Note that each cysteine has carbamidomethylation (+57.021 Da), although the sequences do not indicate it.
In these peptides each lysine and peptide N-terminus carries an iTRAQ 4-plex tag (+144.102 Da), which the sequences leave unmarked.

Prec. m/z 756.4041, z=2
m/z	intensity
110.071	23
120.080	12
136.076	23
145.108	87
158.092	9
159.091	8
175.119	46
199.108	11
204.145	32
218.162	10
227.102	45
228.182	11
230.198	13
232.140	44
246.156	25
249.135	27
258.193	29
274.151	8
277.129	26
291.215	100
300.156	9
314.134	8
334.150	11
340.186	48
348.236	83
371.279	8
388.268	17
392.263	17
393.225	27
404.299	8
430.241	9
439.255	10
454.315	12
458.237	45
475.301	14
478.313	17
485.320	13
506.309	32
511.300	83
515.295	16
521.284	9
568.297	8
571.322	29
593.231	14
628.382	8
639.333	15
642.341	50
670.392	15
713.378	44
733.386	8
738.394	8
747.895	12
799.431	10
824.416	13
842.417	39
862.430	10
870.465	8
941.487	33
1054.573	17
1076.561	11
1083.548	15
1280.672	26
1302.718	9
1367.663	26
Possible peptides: {"SPELVEAMYGK": "99%"}
Modifications: only the fixed ones
Elemental formula: C62[13C]6H110N14[15N]2O20S
Neutral mass: 1510.794 Da
Order taken from the database: P2-E3
Peak identities:
110.071	23	?
120.080	12	?
136.076	23	imm(Y)
145.108	87	tag ion
158.092	9	?
159.091	8	?
175.119	46	?
199.108	11	internal PE-CO
204.145	32	a1
218.162	10	?
227.102	45	internal PE
228.182	11	?
230.198	13	?
232.140	44	b1
246.156	25	?
249.135	27	?
258.193	29	?
274.151	8	?
277.129	26	?
291.215	100	y1
300.156	9	internal VEA
314.134	8	?
334.150	11	?
340.186	48	internal PEL
348.236	83	y2
371.279	8	?
388.268	17	?
392.263	17	?
393.225	27	?
404.299	8	?
430.241	9	a3
439.255	10	internal PELV
454.315	12	?
458.237	45	b3
475.301	14	?
478.313	17	?
485.320	13	?
506.309	32	?
511.300	83	y3
515.295	16	?
521.284	9	?
568.297	8	internal PELVE
571.322	29	b4
593.231	14	?
628.382	8	?
639.333	15	internal PELVEA
642.341	50	y4
670.392	15	b5
713.378	44	y5
733.386	8	?
738.394	8	?
747.895	12	parent-NH3 2+
799.431	10	b6
824.416	13	y6-H2O
842.417	39	y6
862.430	10	?
870.465	8	b7
941.487	33	y7
1054.573	17	y8
1076.561	11	?
1083.548	15	?
1280.672	26	y10
1302.718	9	?
1367.663	26	?

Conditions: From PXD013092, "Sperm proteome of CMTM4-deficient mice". This one is from Mus musculus. Experimental condition: material: sperm; itraq mix: Cmtm4 knockout and wild type. The proteins had been digested by trypsin. MS/MS acquired on Q Exactive.